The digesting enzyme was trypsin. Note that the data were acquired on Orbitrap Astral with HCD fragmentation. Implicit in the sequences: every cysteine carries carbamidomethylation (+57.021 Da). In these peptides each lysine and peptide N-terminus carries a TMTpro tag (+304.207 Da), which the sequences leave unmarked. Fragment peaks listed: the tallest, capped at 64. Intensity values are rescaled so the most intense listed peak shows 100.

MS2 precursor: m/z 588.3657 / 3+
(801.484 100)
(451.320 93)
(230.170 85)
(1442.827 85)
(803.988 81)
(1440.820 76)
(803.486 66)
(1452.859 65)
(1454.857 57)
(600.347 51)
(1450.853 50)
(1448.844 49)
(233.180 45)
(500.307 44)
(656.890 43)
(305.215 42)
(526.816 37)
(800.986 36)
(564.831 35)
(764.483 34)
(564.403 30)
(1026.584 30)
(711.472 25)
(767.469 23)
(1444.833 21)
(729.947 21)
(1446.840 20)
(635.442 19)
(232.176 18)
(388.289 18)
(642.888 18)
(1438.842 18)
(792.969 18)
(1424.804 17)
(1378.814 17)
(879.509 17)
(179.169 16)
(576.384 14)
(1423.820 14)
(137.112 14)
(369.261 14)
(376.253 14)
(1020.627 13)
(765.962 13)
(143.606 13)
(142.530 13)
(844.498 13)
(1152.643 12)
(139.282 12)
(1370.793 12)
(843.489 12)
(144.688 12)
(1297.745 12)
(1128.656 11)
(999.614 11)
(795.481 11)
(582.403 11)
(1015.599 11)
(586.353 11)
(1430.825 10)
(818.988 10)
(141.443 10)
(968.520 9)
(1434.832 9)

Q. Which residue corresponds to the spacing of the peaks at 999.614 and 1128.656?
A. The gap amounts to 129.042; the matching residue is glutamate (E) at residue mass 129.043.

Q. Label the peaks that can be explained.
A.
451.320 → y1
564.403 → y2
635.442 → y3
764.483 → y4
879.509 → y5
1026.584 → y6
369.261 → b1++
999.614 → b3
500.307 → b3++
1128.656 → b4
564.831 → b4++
600.347 → b5++
656.890 → b6++
305.215 → tag ion

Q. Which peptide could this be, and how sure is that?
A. KFDEALK
Conf.: 0.99
Close rivals: none close